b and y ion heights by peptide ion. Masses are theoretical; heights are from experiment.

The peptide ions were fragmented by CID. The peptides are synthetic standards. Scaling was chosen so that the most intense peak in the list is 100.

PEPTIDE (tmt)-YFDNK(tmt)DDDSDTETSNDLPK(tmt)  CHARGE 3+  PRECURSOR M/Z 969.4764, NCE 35
376.276: 37 (y1); 393.234: 6 (b1); 473.328: 59 (y2); 502.285: 2 (y7^2); 540.302: 5 (b2); 563.818: 6 (b5^2)
566.806: 2 (y8^2); 586.413: 50 (y3); 617.330: 4 (y9^2); 621.332: 35 (b6^2); 655.329: 64 (b3); 674.843: 3 (y10^2)
678.845: 62 (b7^2); 701.440: 10 (y4); 718.359: 10 (y11^2); 736.359: 66 (b8^2); 769.372: 5 (b4); 775.873: 6 (y12^2)
779.875: 8 (b9^2); 815.482: 12 (y5); 833.386: 5 (y13^2); 837.388: 100 (b10^2); 887.912: 12 (b11^2); 890.900: 14 (y14^2)
902.514: 18 (y6); 952.434: 29 (b12^2); 1002.957: 8 (b13^2); 1003.562: 22 (y7); 1046.473: 7 (b14^2); 1069.529: 4 (y15^2)
1103.495: 15 (b15^2); 1126.630: 53 (b5); 1132.605: 6 (y8); 1161.008: 73 (b16^2); 1184.064: 5 (y17^2); 1217.550: 23 (b17^2)
1233.652: 33 (y9); 1241.657: 4 (b6); 1257.598: 10 (y18^2); 1266.077: 1 (b18^2); 1348.679: 3 (y10); 1356.684: 5 (b7)
1435.711: 23 (y11); 1471.711: 4 (b8); 1550.738: 13 (y12); 1665.765: 9 (y13); 1673.770: 5 (b10); 1780.792: 28 (y14)

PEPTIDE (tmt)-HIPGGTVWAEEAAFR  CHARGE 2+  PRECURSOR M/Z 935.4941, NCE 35
367.229: 25 (b1); 464.262: 4 (y4); 480.313: 30 (b2); 574.824: 1 (b9^2); 593.304: 4 (y5); 703.867: 3 (b11^2)
739.385: 3 (b12^2); 752.383: 1 (y14^2); 792.457: 1 (b6); 793.384: 2 (y7); 891.525: 3 (b7); 979.463: 3 (y8)
1077.604: 2 (b8); 1078.532: 2 (y9); 1148.641: 1 (b9); 1179.579: 1 (y10); 1236.601: 2 (y11); 1277.684: 3 (b10)
1293.622: 3 (y12); 1390.675: 100 (y13); 1406.727: 3 (b11); 1503.759: 11 (y14); 1548.801: 1 (b13); 1695.869: 2 (b14)

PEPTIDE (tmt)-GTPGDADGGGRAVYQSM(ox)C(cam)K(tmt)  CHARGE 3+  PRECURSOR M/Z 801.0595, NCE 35
388.239: 1 (b2); 657.341: 5 (b5); 751.376: 2 (y11^2); 779.887: 100 (y12^2); 843.405: 6 (b7); 872.919: 5 (y14^2)
1007.470: 2 (y17^2)

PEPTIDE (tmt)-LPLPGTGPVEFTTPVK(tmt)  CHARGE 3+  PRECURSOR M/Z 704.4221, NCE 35
286.702: 4 (y3^2); 337.226: 2 (y4^2); 343.254: 4 (b1); 376.276: 11 (y1); 461.284: 2 (y6^2); 475.344: 3 (y2)
525.805: 2 (y7^2); 553.391: 28 (b3); 572.397: 100 (y3); 623.866: 2 (y9^2); 652.377: 2 (y10^2); 673.445: 21 (y4)
707.465: 1 (b5); 774.492: 9 (y5); 779.938: 4 (y13^2); 808.513: 3 (b6); 836.480: 1 (y14^2); 865.534: 4 (b7)
885.006: 1 (y15^2); 921.561: 4 (y6); 1050.603: 2 (y7); 1061.656: 3 (b9); 1190.698: 3 (b10); 1539.862: 2 (b13)

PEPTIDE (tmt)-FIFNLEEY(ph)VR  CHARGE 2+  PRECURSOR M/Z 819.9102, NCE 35
274.187: 2 (y2); 377.239: 88 (b1); 388.155: 4 (y5^2); 444.697: 9 (y6^2); 490.323: 85 (b2); 501.718: 9 (y7^2)
517.217: 37 (y3); 575.252: 12 (y8^2); 631.794: 11 (y9^2); 637.391: 57 (b3); 646.260: 61 (y4); 751.434: 68 (b4)
775.302: 78 (y5); 864.518: 45 (b5); 888.386: 60 (y6); 993.561: 93 (b6); 1002.429: 54 (y7); 1122.603: 41 (b7)
1149.498: 100 (y8); 1262.582: 83 (y9); 1365.633: 18 (b8); 1464.701: 21 (b9)

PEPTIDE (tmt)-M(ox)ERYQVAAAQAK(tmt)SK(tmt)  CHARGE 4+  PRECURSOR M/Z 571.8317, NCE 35
477.239: 25 (b5^2); 510.334: 25 (y5^2); 541.659: 25 (y11^3); 545.853: 50 (y6^2); 562.292: 25 (b7^2); 581.371: 25 (y7^2)
616.890: 100 (y8^2); 666.424: 50 (y9^2); 811.985: 25 (y11^2)

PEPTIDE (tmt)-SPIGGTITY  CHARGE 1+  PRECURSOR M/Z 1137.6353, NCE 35
527.339: 13 (b3); 584.361: 8 (b4); 611.304: 1 (y6); 641.382: 10 (b5); 724.388: 9 (y7); 742.430: 40 (b6)
821.440: 31 (y8); 855.514: 57 (b7); 956.561: 100 (b8)

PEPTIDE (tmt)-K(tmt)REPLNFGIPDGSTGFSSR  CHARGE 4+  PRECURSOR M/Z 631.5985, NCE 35
349.183: 1 (y3); 467.619: 9 (b8^3); 496.251: 12 (y4); 505.731: 100 (y10^2); 537.664: 2 (b10^3); 553.273: 6 (y5)
576.007: 6 (b11^3); 595.014: 3 (b12^3); 654.321: 3 (y6); 657.707: 5 (b14^3); 676.714: 3 (b15^3); 700.924: 9 (b8^2)
725.737: 1 (b16^3); 741.353: 1 (y7); 743.529: 2 (b2); 757.466: 47 (b9^2); 798.374: 3 (y8); 863.506: 2 (b11^2)
892.017: 2 (b12^2); 913.401: 2 (y9); 935.533: 2 (b13^2); 1010.454: 9 (y10)

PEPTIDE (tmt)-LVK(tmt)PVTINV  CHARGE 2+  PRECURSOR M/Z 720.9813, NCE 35
343.254: 10 (b1); 442.323: 6 (b2); 498.355: 16 (b5^2); 548.878: 42 (b6^2); 605.420: 37 (b7^2); 642.382: 8 (y6)
662.442: 100 (b8^2); 799.581: 14 (b3); 995.702: 5 (b5); 999.640: 8 (y7); 1096.749: 3 (b6); 1098.708: 9 (y8)
1209.833: 2 (b7)

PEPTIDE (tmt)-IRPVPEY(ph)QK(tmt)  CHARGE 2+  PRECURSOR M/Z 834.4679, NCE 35
343.254: 9 (b1); 376.276: 22 (y1); 461.290: 4 (b6^2); 487.233: 3 (y5^2); 499.355: 36 (b2); 504.334: 6 (y2)
582.804: 1 (b7^2); 596.408: 1 (b3); 646.834: 4 (b8^2); 663.344: 34 (y8^2); 695.477: 73 (b4); 747.364: 58 (y3)
792.529: 10 (b5); 876.407: 2 (y4); 921.572: 44 (b6); 973.459: 100 (y5); 1072.528: 8 (y6); 1164.602: 7 (b7)
1169.581: 58 (y7); 1292.660: 16 (b8); 1325.682: 4 (y8)

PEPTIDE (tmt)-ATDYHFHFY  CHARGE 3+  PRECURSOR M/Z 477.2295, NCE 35
182.081: 10 (y1); 301.207: 5 (b1); 329.150: 22 (y2); 375.672: 8 (y5^2); 402.255: 1 (b2); 409.206: 10 (b5^2)
457.203: 82 (y6^2); 482.740: 3 (b6^2); 517.282: 100 (b3); 551.269: 96 (b7^2); 613.277: 13 (y4); 624.804: 41 (b8^2)
680.345: 8 (b4); 750.336: 3 (y5); 964.473: 3 (b6)

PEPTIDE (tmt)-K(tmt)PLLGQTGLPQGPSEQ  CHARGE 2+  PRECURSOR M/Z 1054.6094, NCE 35
460.204: 4 (y4); 517.225: 10 (y5); 587.428: 18 (b1); 627.403: 5 (b8^2); 683.945: 9 (b9^2); 684.481: 4 (b2)
742.337: 62 (y7); 796.500: 12 (b11^2); 797.565: 4 (b3); 825.011: 8 (b12^2); 855.421: 3 (y8); 910.649: 9 (b4)
912.442: 2 (y9); 917.054: 2 (b14^2); 967.670: 5 (b5); 981.575: 22 (b15^2); 1013.490: 2 (y10); 1095.729: 8 (b6)
1196.777: 7 (b7); 1198.570: 3 (y12); 1253.798: 10 (b8); 1366.882: 100 (b9); 1521.791: 7 (y15); 1591.994: 10 (b11)
1649.015: 5 (b12)

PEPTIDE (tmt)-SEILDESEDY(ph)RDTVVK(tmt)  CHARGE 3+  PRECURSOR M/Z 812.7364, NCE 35
317.202: 3 (b1); 376.276: 39 (y1); 446.245: 17 (b2); 473.798: 5 (y6^2); 475.344: 31 (y2); 559.329: 19 (b3)
574.413: 12 (y3); 595.313: 80 (y7^2); 652.826: 8 (y8^2); 672.413: 15 (b4); 675.460: 35 (y4); 717.347: 4 (y9^2)
760.863: 23 (y10^2); 787.440: 100 (b5); 790.487: 21 (y5); 823.861: 6 (b11^2); 825.385: 8 (y11^2); 881.375: 39 (b12^2)
882.898: 24 (y12^2); 916.482: 27 (b6); 931.898: 4 (b13^2); 939.440: 14 (y13^2); 946.588: 2 (y6); 981.433: 12 (b14^2)
995.982: 4 (y14^2); 1003.515: 5 (b7); 1030.967: 26 (b15^2); 1060.504: 3 (y15^2); 1132.557: 22 (b8); 1189.618: 2 (y7)
1247.584: 48 (b9)